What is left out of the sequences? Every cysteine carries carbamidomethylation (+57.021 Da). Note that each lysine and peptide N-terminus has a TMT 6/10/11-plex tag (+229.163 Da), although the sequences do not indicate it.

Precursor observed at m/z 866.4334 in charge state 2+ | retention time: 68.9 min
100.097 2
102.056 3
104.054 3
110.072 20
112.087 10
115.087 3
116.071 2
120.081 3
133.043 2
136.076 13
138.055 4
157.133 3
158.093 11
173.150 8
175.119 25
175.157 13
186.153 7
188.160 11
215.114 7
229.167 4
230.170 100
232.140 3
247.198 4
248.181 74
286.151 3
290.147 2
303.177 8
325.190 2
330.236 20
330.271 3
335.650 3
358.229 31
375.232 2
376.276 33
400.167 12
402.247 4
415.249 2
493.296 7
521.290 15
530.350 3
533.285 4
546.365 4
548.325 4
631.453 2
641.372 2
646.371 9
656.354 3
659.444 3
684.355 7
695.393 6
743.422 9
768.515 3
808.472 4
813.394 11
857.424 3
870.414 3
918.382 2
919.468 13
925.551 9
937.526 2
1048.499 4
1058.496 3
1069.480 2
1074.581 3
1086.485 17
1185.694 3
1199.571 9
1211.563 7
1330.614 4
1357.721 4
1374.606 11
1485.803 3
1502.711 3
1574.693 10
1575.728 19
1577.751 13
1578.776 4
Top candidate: QYYEGSEIMVAGR (prob. 0.99)
Modified residues: only the fixed ones; Elemental formula: C73[13C]4H119N18[15N]O24S; Calculated mass: 1730.8501 Da; Mass error: +1.3 ppm; Explained intensity: 51%; Cleavages seen: 11 of 12; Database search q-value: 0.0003; Source protein: Inter-alpha-trypsin inhibitor heavy chain H1 (ITIH1, A0ABI8AD18); Taxon: Felis catus; Observed mass: 1730.852 Da; Order taken from the database: S6-E7
What each peak is:
102.056,imm E
104.054,imm M
112.087,imm R-17
136.076,imm Y
158.093,y1-17
175.119,y1
215.114,y2-17
230.170,tag ion
232.140,y2
286.151,y3-17
303.177,y3
330.236,a1
358.229,b1
402.247,y4
493.296,a2
521.290,b2
533.285,y5
646.371,y6
656.354,a3
684.355,b3
813.394,b4
857.424,p-18^2
870.414,b5
919.468,y9
1048.499,y10
1058.496,a7
1069.480,b7-17
1086.485,b7
1199.571,b8
1211.563,y11
1330.614,b9

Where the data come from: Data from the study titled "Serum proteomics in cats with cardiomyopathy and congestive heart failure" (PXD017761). The sample was obtained from Felis catus. The study looks for serum protein biomarkers of feline primary cardiomyopathy with congestive heart failure. Serum from cats with cardiomyopathy and congestive heart failure, cats with asymptomatic cardiomyopathy and healthy cats was compared by TMT-based quantitative proteomics. Each run is a TMT sixplex pool of five samples plus a pooled internal standard. Sample details: material: serum. Proteins were digested with trypsin. Instrument used: Q Exactive.